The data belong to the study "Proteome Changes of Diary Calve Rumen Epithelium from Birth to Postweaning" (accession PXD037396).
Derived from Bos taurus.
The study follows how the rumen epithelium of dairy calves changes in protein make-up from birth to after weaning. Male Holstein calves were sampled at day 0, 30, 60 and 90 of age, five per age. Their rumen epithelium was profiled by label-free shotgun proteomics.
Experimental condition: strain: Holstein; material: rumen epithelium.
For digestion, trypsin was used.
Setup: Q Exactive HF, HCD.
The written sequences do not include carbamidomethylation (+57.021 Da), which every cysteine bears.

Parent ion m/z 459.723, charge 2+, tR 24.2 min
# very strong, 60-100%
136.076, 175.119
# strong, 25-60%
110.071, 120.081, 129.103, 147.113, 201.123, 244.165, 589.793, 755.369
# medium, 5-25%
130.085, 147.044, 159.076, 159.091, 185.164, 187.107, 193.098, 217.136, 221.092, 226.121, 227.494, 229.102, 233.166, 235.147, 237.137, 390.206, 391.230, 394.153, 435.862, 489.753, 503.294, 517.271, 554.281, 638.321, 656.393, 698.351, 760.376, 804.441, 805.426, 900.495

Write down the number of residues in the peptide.
8 residues in total.

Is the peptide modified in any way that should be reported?
No, nothing to report.

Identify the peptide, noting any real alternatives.
YGGSYFPK
Posterior probability: 99%
Next best: none close

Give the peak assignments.
136.076 Imm-Y
244.165 y2
755.369 y7
120.081 Imm-F
129.103 y1-H2O
147.113 y1
130.085 y1-NH3
221.092 b2
391.230 y3
698.351 y6
193.098 a2

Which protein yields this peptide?
Glycine amidinotransferase, mitochondrial (GATM, Q2HJ74), residues 110 to 117; number of other genes with the same peptide: 1.

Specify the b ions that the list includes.
b2.

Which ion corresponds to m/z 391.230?
Identity of m/z 391.230: y3 - the last 3 residues (FPK), charge 1+.

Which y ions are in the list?
y1, y2, y3, y6 and y7.